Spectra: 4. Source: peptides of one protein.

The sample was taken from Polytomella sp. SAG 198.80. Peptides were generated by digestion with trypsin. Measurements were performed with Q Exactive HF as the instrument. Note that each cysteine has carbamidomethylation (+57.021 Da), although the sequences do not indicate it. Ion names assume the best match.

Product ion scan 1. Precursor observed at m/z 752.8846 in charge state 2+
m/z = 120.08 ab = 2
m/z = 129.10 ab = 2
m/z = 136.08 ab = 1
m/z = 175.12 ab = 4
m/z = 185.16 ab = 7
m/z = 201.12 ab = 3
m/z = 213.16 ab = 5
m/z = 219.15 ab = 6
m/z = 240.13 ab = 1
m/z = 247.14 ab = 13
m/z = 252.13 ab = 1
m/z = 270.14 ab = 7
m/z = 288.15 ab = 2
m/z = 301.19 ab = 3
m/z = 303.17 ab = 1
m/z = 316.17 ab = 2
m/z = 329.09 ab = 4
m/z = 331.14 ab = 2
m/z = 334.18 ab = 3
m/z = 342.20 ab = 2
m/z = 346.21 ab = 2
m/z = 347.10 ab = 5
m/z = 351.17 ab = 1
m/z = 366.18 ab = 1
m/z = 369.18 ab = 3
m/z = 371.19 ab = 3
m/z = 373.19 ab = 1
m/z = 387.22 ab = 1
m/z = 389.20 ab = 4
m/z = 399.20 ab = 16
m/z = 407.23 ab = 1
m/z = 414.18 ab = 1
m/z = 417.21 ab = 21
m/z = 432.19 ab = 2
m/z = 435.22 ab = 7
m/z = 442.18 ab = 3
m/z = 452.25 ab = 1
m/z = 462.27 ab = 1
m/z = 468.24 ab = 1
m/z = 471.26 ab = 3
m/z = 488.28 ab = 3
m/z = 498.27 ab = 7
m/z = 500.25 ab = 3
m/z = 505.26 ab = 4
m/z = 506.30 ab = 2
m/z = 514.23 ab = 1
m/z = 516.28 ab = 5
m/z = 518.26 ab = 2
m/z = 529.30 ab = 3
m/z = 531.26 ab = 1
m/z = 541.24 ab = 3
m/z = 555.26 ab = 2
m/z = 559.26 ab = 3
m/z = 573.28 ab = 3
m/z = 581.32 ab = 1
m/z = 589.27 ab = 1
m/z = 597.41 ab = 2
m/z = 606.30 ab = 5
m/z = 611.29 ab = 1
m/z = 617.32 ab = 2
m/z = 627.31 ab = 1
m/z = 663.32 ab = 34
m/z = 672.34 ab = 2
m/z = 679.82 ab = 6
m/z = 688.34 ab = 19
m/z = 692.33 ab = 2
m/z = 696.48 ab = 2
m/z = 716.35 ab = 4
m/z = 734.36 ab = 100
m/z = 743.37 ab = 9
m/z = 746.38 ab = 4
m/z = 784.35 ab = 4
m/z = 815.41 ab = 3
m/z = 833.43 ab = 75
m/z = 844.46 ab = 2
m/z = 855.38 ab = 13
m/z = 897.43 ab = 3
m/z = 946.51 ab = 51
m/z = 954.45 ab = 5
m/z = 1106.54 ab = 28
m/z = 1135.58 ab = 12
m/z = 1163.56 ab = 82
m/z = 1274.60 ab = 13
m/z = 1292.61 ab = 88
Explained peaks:
- 175.12: y1
- 303.17: y3
- 606.30: y6
- 663.32: y7
- 734.36: y8
- 833.43: y9
- 417.21: y9++
- 946.51: y10
- 1106.54: y11
- 1163.56: y12
- 1292.61: y13
- 213.16: b2
- 342.20: b3
- 559.26: b5
- 672.34: b6
- 589.27: y6-NH3
- 716.35: y8-H2O
- 815.41: y9-H2O
- 573.28: y12-H2O++
- 1274.60: y13-H2O
- 541.24: b5-H2O
- 185.16: a2
- 531.26: a5
- 329.09: EGC-H2O internal
- 331.14: GCL internal
- 347.10: EGC internal
- 373.19: CLV internal
Candidate peptides:
1. LVEGCLVAGTAMGAR - 0.99

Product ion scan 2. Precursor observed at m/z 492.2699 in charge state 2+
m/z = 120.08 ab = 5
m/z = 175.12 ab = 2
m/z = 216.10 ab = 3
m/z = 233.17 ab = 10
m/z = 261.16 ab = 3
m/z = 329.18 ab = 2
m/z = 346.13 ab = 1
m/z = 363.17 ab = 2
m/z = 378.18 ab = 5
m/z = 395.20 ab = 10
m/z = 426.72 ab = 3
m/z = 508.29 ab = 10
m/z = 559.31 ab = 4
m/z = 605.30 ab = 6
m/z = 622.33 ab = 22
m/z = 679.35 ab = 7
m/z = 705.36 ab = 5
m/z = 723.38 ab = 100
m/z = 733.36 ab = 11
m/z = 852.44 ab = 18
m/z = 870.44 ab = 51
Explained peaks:
- 175.12: y1
- 395.20: y3
- 508.29: y4
- 622.33: y5
- 723.38: y6
- 870.44: y7
- 261.16: b2
- 378.18: y3-NH3
- 605.30: y5-NH3
- 852.44: y7-H2O
- 426.72: y7-H2O++
- 233.17: a2
- 216.10: TN internal
- 329.18: TNI internal
- 363.17: FTN internal
- 120.08: immonium F
Candidate peptides:
1. IFTNIYGR - 0.99

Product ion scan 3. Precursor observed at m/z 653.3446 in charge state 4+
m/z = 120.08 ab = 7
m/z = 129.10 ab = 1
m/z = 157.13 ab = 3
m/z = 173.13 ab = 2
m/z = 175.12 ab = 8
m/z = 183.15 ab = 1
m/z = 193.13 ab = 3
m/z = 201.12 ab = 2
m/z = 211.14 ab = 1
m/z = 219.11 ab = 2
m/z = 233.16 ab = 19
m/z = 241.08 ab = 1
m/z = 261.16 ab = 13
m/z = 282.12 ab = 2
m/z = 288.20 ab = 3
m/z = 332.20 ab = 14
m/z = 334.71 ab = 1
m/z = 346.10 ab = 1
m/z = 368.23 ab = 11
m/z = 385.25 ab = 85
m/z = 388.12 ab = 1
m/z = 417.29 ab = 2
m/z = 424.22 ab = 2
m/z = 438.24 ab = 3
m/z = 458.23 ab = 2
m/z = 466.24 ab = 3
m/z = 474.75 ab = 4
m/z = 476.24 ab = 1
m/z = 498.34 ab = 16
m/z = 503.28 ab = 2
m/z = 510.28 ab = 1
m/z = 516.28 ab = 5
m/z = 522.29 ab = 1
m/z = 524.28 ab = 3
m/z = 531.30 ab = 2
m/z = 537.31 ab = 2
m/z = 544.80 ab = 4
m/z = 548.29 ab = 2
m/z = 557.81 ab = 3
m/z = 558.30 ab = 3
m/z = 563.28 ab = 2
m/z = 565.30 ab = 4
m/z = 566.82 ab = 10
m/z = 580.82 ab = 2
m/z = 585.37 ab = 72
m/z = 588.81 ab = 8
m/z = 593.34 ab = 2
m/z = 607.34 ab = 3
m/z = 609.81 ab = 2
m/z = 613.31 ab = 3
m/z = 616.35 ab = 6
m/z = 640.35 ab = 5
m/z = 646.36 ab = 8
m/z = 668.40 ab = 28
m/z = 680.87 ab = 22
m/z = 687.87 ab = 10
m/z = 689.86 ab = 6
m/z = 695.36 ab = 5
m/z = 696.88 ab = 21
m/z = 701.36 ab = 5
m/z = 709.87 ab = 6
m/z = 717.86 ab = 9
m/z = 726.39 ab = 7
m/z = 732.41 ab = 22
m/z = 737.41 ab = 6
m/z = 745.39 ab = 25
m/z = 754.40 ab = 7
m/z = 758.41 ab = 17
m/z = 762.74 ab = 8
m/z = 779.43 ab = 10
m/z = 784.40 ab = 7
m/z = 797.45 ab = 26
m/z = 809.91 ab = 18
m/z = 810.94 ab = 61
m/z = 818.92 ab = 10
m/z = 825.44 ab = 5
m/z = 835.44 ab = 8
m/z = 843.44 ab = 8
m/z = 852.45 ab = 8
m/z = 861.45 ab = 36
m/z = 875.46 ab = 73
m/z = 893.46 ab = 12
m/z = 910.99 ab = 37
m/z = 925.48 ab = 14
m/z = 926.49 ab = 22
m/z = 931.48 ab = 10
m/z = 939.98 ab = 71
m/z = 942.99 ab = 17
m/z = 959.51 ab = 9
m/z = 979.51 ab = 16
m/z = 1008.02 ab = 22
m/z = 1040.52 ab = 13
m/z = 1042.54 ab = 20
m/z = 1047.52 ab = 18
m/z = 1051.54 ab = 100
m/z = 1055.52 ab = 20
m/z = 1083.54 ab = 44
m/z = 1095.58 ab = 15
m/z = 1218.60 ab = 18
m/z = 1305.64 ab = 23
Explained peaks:
- 175.12: y1
- 288.20: y2
- 385.25: y3
- 193.13: y3++
- 498.34: y4
- 585.37: y5
- 732.41: y6
- 861.45: y7
- 1218.60: y10
- 609.81: y10++
- 709.87: y12++
- 893.46: y15++
- 942.99: y16++
- 1083.54: y19++
- 261.16: b2
- 332.20: b3
- 726.39: b7
- 646.36: b12++
- 696.88: b13++
- 810.94: b15++
- 875.46: b16++
- 939.98: b17++
- 368.23: y3-NH3
- 668.40: y6-CH4SO
- 797.45: y7-CH4SO
- 843.44: y7-H2O
- 926.49: y8-CH4SO
- 1055.52: y9-CH4SO
- 910.99: y16-CH4SO++
- 1051.54: y19-CH4SO++
- 687.87: b13-H2O++
- 737.41: b14-H2O++
- 931.48: b17-NH3++
- 233.16: a2
- 173.13: IS-CO internal
- 183.15: IP-CO internal
- 201.12: IS internal
- 211.14: IP internal
- 219.11: FA internal
- 282.12: SGH internal
- 120.08: immonium F
Candidate peptides:
1. LFAISGHVNRPVTVEEEM(+15.99)SIPLR - 0.99

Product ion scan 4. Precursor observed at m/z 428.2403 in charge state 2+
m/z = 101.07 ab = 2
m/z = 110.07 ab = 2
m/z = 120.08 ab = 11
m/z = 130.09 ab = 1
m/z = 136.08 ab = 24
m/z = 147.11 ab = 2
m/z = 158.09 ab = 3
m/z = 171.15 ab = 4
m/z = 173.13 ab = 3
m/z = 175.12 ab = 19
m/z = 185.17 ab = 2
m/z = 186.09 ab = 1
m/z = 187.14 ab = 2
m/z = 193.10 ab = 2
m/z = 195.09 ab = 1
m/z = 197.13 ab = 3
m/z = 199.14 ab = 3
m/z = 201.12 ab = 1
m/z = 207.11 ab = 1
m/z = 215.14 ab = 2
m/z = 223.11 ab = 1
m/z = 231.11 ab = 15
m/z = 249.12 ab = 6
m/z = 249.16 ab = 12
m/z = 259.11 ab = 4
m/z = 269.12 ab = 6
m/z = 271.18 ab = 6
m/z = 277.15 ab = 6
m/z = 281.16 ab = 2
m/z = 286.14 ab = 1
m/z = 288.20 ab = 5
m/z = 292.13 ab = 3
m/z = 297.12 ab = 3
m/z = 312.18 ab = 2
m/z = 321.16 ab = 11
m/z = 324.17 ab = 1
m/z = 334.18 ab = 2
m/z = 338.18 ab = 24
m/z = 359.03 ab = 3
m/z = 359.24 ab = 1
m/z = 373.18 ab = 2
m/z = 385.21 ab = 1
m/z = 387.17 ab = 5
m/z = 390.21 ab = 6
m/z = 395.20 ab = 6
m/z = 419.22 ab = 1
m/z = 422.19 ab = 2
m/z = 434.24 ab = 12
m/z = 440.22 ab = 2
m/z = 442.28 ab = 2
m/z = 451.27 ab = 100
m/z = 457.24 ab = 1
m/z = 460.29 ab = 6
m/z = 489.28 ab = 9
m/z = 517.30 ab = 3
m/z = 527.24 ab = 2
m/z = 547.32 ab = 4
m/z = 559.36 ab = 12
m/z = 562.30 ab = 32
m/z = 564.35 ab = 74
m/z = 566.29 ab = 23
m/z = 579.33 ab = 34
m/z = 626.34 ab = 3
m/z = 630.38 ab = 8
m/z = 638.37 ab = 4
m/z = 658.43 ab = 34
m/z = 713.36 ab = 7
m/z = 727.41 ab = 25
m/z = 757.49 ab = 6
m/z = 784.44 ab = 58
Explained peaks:
- 175.12: y1
- 288.20: y2
- 451.27: y3
- 564.35: y4
- 727.41: y5
- 784.44: y6
- 292.13: b3
- 158.09: y1-NH3
- 271.18: y2-NH3
- 434.24: y3-NH3
- 547.32: y4-NH3
- 101.07: a2
- 249.16: YI-CO internal
- 277.15: YI internal
- 334.18: GYI internal
- 440.22: YIY internal
- 136.08: immonium Y
Candidate peptides:
1. AGYIYIR - 0.99

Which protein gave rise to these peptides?
NADH dehydrogenase [ubiquinone] flavoprotein 1, mitochondrial (PPAR00522_LOCUS14001, A0A7S0V3A3, Polytomella parva).

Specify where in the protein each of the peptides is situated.
IFTNIYGR (46-53), LVEGCLVAGTAMGAR (143-157), AGYIYIR (158-164), LFAISGHVNRPVTVEEEMSIPLR (280-302).

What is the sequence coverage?
The peptides include 53 of the 466 residues of the protein (11%).